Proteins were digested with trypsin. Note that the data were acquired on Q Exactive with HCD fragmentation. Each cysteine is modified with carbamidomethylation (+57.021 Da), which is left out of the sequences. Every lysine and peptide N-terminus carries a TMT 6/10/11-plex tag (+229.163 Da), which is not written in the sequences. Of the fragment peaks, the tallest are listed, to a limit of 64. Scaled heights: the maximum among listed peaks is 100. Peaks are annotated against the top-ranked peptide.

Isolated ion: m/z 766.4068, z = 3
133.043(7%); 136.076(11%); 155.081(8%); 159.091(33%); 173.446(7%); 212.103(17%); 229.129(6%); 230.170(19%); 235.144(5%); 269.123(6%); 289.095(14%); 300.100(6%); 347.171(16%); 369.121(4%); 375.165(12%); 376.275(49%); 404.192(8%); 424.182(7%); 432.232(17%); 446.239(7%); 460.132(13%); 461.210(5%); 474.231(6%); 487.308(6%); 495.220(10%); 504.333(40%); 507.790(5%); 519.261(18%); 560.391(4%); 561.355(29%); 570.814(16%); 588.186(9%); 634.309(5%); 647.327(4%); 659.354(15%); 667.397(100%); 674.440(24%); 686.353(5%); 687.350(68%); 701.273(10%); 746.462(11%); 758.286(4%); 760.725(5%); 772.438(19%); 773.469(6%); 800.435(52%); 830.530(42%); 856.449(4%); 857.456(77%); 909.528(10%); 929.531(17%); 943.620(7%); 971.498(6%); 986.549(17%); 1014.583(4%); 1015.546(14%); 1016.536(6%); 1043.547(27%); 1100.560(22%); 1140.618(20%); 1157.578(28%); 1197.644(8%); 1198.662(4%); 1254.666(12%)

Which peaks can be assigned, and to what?
y1 (376.275), y2 (504.333), y3 (667.397), y5 (929.531), y6 (986.549), y8 (1140.618), y8 2+ (570.814), y9 (1197.644), y10 (1254.666), b2 (432.232), b3 (519.261), b5 (687.350), b6 (800.435), b7 (857.456), b9 (1100.560), b10 (1157.578), y2-NH3 (487.308), a5 (659.354), a6 (772.438), prec-NH3 3+ (760.725), int GP (155.081), int GGP (212.103), int GGPG (269.123), int PGGY (375.165), int PGGYV (474.231), Imm-Y (136.076), Imm-W (159.091), tag ion (230.170)

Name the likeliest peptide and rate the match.
#1 SDSPAIGWGGPGGYVYQK (99%)

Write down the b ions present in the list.
b2, b3, b5, b6, b7, b9 and b10.

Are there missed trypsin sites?
Missed sites: 0.

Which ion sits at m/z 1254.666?
m/z 1254.666 represents y10, namely the last 10 residues (GGPGGYVYQK), charge 1+.